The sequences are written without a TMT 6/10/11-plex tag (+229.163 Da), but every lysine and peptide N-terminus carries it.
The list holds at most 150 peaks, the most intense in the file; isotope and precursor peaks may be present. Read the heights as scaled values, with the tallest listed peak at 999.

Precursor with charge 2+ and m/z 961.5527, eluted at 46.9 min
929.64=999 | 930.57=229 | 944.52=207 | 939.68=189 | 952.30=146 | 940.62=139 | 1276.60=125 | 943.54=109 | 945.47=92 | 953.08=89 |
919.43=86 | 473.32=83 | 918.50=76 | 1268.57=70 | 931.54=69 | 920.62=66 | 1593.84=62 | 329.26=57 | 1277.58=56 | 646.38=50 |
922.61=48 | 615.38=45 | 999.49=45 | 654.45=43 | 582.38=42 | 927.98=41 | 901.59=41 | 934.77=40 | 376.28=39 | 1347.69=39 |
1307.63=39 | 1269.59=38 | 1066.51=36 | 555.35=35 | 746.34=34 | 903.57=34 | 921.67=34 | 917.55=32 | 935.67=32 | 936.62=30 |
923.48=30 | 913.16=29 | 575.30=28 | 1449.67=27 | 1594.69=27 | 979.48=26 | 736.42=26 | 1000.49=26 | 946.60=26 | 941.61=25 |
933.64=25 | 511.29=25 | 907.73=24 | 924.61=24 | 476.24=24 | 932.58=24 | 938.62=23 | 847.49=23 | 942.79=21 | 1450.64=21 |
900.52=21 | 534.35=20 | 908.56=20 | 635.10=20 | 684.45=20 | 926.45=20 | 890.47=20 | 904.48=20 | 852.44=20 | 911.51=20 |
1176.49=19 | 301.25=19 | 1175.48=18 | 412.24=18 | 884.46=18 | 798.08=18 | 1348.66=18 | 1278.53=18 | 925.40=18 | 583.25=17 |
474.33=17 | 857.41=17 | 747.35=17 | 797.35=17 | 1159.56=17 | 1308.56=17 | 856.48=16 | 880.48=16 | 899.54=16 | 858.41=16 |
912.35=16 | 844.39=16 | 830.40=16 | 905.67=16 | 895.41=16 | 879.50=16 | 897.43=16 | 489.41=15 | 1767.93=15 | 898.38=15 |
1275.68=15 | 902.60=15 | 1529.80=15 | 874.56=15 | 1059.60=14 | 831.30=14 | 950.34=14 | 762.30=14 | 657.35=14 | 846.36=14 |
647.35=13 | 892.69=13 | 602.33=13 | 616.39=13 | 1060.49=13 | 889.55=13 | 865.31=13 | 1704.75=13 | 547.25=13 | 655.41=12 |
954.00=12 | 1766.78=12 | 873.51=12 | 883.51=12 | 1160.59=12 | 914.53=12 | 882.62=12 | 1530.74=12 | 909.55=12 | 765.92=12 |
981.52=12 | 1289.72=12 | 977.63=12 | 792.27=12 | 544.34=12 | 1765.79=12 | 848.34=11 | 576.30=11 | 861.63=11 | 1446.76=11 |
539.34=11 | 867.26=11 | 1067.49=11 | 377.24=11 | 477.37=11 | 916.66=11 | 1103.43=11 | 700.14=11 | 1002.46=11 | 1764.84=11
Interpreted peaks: y1 +K 376.28; y3 +GT 534.35; y5 +TT 736.42; y7 +SV 922.61; y8 +G 979.48; y9 +S 1066.51; y11 +PI 1276.60; y12 +A 1347.69; y14 +M(ox)V 1593.84; b1 +V 329.26; b2 +M(ox) 476.24; b3 +V 575.30; b4 +A 646.38; b7 +PIS 943.54; prec-H2O 2+ 952.30; y1 isotope 377.24; b3 isotope 576.30; b4 isotope 647.35; y7 isotope 923.48; y9 isotope 1067.49; y11 isotope 1277.58; y12 isotope 1348.66; y14 isotope 1594.69
Interpretation: VM(ox)VAPISGSVTTGTK (prob. 0.99)
Modified residues: oxidation on M2
Elemental formula: C78[13C]8H150N18[15N]2O26S
Theoretical neutral mass: 1921.0960 Da
Share of listed intensity explained: 18%
Bonds covered: 10 of 14
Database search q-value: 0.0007
Protein match: Nucleosome-remodeling factor subunit BPTF (BPTF, Q12830)
Residues: 2075-2089
Species: Homo sapiens
Observed mass: 1921.091 Da
Residues the ladder does not order: P5-I6, S9-V10, G13-T14

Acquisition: The sample originates from Homo sapiens. The study tests whether fusing a nanobody (against GFP or the EPEA tag) to a truncated O-GlcNAc transferase, OGT(4), directs O-GlcNAc onto selected target proteins in human cells without broadly changing global O-GlcNAc levels. Chemical proteomics and glycoproteomics compare nanobody-OGT(4) with global O-GlcNAc elevation. enzyme=trypsin. Fragment spectra were generated by CID and measured on LTQ Orbitrap. Fragment tolerance: 0.5 m/z.